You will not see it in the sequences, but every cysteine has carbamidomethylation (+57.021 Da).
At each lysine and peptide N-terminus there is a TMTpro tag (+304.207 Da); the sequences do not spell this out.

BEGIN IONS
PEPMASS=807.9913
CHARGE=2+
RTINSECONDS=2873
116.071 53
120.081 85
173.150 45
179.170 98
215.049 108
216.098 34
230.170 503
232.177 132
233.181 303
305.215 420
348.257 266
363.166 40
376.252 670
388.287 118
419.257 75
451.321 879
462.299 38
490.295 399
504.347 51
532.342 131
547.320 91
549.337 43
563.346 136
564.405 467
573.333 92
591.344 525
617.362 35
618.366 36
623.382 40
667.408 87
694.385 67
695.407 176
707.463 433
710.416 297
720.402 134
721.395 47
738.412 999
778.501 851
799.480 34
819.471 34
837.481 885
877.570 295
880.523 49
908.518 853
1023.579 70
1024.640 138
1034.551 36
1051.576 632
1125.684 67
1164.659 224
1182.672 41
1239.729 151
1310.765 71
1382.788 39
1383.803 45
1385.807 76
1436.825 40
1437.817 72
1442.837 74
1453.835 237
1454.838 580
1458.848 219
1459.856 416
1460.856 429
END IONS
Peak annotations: 451.321 [y_1 +K], 564.405 [y_2 +L], 707.463 [y_3 +E[Methyl]], 778.501 [y_4 +A], 877.570 [y_5 +V], 1024.640 [y_6 +F], 1125.684 [y_7 +T], 563.346 [y_7++], 1239.729 [y_8 +N], 376.252 [b_1 +A], 490.295 [b_2 +N], 591.344 [b_3 +T], 738.412 [b_4 +F], 837.481 [b_5 +V], 908.518 [b_6 +A], 1051.576 [b_7 +E[Methyl]], 1164.659 [b_8 +L], 573.333 [b_3-H2O], 720.402 [b_4-H2O], 819.471 [b_5-H2O], 1034.551 [b_7-NH3], 348.257 [a_1], 462.299 [a_2], 710.416 [a_4], 880.523 [a_6], 1023.579 [a_7], 799.480 [p-NH3++], 216.098 [int(NT)], 363.166 [int(NTF)], 120.081 [immonium F], 305.215 [whole tag]
Best candidate: ANTFVAE[Methyl]LK - 0.90
Formula: C62[13C]14H125N13[15N]4O20; Theoretical neutral mass: 1613.9638 Da; Cleavages seen: 8 of 8; Protein: Malate dehydrogenase, mitochondrial (MDH2, P40926); Residues: 177-185; Taxon: Homo sapiens; Observed mass: 1613.968 Da

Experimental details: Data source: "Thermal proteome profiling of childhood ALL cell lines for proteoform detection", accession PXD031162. Sample: Homo sapiens. Experimental condition: material: cells; health: childhood B cell precursor acute lymphoblastic leukemia; extract: soluble protein after heat treatment; fraction: 56. Peptides were produced with trypsin as the protease. Mass spectrometer: Q Exactive HF. Fragmentation method: HCD.